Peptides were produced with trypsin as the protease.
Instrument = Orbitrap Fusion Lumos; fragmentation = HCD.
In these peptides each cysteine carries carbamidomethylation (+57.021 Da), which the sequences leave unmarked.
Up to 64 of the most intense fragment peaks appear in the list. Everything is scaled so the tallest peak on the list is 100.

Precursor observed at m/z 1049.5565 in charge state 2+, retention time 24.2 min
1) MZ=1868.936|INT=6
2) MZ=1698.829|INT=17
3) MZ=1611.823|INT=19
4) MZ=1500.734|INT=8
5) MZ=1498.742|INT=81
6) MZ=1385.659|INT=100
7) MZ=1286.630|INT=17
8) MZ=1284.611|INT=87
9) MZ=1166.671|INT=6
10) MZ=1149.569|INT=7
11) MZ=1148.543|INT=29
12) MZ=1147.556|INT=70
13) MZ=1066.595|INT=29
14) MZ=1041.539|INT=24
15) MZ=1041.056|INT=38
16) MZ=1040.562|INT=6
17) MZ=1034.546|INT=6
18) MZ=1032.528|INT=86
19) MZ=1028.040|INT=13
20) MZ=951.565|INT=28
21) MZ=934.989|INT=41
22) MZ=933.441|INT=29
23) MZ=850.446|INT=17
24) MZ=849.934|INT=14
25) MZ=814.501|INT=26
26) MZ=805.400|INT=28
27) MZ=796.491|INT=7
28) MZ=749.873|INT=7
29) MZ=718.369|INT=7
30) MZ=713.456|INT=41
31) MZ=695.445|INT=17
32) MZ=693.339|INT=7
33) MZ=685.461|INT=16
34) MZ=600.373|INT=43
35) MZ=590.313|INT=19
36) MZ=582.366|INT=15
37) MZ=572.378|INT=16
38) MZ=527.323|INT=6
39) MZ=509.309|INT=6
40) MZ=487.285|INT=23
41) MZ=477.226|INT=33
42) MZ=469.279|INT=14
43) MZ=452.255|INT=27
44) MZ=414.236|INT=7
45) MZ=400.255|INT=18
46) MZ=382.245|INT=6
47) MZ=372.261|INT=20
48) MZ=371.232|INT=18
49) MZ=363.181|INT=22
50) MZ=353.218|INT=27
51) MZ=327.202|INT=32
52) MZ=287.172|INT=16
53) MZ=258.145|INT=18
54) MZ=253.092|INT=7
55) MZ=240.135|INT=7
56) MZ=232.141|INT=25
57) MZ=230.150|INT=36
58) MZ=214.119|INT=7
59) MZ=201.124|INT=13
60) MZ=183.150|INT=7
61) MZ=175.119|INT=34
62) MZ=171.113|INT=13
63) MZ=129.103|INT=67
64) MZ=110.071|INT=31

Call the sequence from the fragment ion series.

Precursor (2+) at m/z 1049.5565: neutral mass 2097.098 Da.

y ladder as read from the C-terminus, with water plus a proton (19.018) as the base:
y1 175.119: +156.101 = R
y2 232.141: +57.022 = G
y3 363.181: +131.040 = M
y4 477.226: +114.045 = N
y5 590.313: +113.087 = L/I
y6 718.369: +128.056 = Q
y7 805.400: +87.031 = S
y9 1032.528: +227.128 = perhaps A + R, or L/I + N, or Q + V (order unknown)
y10 1147.556: +115.028 = D
y11 1284.611: +137.055 = H
y12 1385.659: +101.048 = T
y13 1498.742: +113.083 = L/I
y14 1611.823: +113.081 = L/I
From the last y ion to the intact peptide (MH+): 486.28 = an unresolved gap

From a start of one proton (1.007), the b ions read from the N-terminal end:
b2 230.150: +229.143 = perhaps K + T (order unknown)
b3 287.172: +57.022 = G
b4 400.255: +113.083 = L/I
b5 487.285: +87.030 = S
b6 600.373: +113.088 = L/I
b7 713.456: +113.083 = L/I
b8 814.501: +101.045 = T
b9 951.565: +137.064 = H
b10 1066.595: +115.030 = D

Together the steps give [gap 229.143]GLSLLTHD[gap 227.128]SQLNMGR, with each open stretch written as its mass. I and L are not distinguished.

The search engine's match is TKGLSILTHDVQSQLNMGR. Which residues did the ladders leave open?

TK accounts for the 229.143 gap (calc. 229.143).
VQ accounts for the 227.128 gap (calc. 227.127).
Whole peptide: calculated 2097.100 Da, measured 2097.098.

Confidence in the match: 99%
Explained peaks: [(175.119, "y1"), (232.141, "y2"), (363.181, "y3"), (477.226, "y4"), (590.313, "y5"), (718.369, "y6"), (805.400, "y7"), (1032.528, "y9"), (1147.556, "y10"), (1284.611, "y11"), (1385.659, "y12"), (693.339, "y12²⁺"), (1498.742, "y13"), (749.873, "y13²⁺"), (1611.823, "y14"), (849.934, "y15²⁺"), (934.989, "y17²⁺"), (230.150, "b2"), (287.172, "b3"), (400.255, "b4"), (487.285, "b5"), (600.373, "b6"), (713.456, "b7"), (814.501, "b8"), (951.565, "b9"), (1066.595, "b10"), (382.245, "b4-H2O"), (469.279, "b5-H2O"), (582.366, "b6-H2O"), (695.445, "b7-H2O"), (796.491, "b8-H2O"), (372.261, "a4"), (572.378, "a6"), (685.461, "a7"), (1040.562, "prec-H2O²⁺"), (1041.056, "prec-NH3²⁺"), (171.113, "internal-GL"), (201.124, "internal-LS"), (240.135, "internal-GLS-H2O"), (253.092, "internal-HD"), (258.145, "internal-GLS"), (371.232, "internal-GLSI"), (110.071, "imm. H")]